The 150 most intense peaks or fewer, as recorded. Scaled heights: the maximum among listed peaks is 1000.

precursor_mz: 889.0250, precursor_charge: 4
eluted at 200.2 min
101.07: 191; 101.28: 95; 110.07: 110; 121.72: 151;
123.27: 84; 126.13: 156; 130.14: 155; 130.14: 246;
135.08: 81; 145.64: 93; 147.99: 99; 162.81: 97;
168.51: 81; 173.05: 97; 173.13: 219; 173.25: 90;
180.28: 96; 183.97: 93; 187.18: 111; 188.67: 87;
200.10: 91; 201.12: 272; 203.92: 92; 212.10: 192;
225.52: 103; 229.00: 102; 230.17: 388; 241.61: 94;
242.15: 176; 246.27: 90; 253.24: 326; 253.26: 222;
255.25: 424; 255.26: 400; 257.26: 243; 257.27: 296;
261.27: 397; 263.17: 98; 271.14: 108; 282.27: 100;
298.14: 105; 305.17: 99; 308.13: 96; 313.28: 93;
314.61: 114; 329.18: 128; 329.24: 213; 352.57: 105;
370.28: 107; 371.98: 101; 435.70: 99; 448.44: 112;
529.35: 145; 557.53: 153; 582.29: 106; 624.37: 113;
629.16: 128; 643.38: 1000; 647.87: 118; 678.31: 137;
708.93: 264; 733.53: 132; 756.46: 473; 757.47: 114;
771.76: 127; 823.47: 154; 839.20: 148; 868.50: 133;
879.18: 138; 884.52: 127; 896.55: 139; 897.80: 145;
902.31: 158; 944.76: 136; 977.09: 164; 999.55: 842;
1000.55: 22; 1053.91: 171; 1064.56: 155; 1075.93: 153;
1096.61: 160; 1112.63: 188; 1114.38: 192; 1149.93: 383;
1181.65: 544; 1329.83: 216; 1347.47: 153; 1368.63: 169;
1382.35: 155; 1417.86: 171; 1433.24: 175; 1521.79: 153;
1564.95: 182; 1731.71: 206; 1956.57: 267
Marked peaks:
733.53 y2
1329.83 y8
708.93 y9++
329.24 b1
643.38 b3
756.46 b4
884.52 b5
999.55 b6
1112.63 b7
977.09 y14-H2O++
1181.65 b8-H2O
271.14 internal-QAA
298.14 internal-PEA
329.18 internal-SLQ
101.07 imm Q
230.17 whole tag
126.13 reporter ion
130.14 reporter ion
130.14 reporter ion
757.47 b4 isotope
1000.55 b6 isotope
Top hit: (+229.16)-VWQLQDLSLQAAQTVLLSEGPEALK(+229.16)K(+229.16) - 0.90
PTMs: a TMT 6/10/11-plex tag on the N-terminus, a TMT 6/10/11-plex tag on K25 and a TMT 6/10/11-plex tag on K26 | Chemical formula: C153[13C]12H273N36[15N]3O46 | Monoisotopic mass: 3552.0536 Da | Explained intensity: 34% | Backbone bonds with an ion: 9 of 25 | Protein: UDP-glucose:glycoprotein glucosyltransferase (MGAL_10B055210, A0A8B6CDP2) | Position in protein: 304-329 | Organism: Mytilus galloprovincialis | Precursor neutral mass: 3552.071 Da | Order taken from the database: W2-Q3, S8-L17, E19-L24

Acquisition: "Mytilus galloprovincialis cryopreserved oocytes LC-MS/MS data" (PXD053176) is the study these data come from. Sample species: Mytilus galloprovincialis. The sample: material: oocytes; multiplexed conditions: seawater control, DMSO 1.5 M, ethylene glycol 1.5 M, each cryoprotectant with flash freezing or monitored slow freezing; fraction: 8. The digestion used trypsin. Source instrument: LTQ Orbitrap Elite.